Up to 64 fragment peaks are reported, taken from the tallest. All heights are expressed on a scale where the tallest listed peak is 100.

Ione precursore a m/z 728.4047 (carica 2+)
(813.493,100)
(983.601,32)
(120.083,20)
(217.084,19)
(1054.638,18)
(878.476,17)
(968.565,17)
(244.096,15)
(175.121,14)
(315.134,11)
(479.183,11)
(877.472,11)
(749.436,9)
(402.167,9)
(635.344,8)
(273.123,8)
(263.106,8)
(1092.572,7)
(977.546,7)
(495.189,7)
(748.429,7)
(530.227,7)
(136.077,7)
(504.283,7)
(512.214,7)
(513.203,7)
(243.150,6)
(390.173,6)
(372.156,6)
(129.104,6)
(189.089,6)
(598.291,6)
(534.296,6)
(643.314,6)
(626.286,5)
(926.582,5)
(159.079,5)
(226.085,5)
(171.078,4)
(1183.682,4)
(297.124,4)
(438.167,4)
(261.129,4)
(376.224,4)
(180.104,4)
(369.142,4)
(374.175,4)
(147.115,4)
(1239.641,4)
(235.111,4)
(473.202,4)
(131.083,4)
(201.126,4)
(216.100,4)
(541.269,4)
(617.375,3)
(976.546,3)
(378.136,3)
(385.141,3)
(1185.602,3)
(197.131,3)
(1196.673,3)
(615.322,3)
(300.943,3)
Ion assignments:
a2: 131.083
b2: 159.079
y1: 175.121
int PV: 197.131
int NE-CO: 216.100
int NE-H2O: 226.085
int NE: 244.096
b3: 273.123
int ANE-H2O: 297.124
int ANE: 315.134
int NEAG: 372.156
b4-NH3: 385.141
b4: 402.167
b5: 473.202
y4: 504.283
b6-H2O: 512.214
b6-NH3: 513.203
b6: 530.227
a7: 615.322
y5: 617.375
b7-NH3: 626.286
b7: 643.314
y7: 813.493
y8: 926.582
y9: 983.601
y10: 1054.638
y11: 1183.682
ID: SANEAGIPVITIDR [99%]
Monoisotopic mass: 1454.7729 Da
Precursor mass error: +15.1 ppm
Explained intensity: 54%
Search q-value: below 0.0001
Precursor neutral mass: 1454.795 Da
Probably mixed in: TDFDVELTSAGTAK (2+, m/z 727.86): y1 147.115, b2 217.084, y4 376.224, b4 479.183, y6 534.296, y7 635.344, y8 748.429, y9 877.472, y10 976.546

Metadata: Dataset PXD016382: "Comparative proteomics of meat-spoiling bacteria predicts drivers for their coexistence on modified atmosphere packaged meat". Protein cleavage by trypsin. Instrument used: Q Exactive HF-X. Fragmentation used: HCD.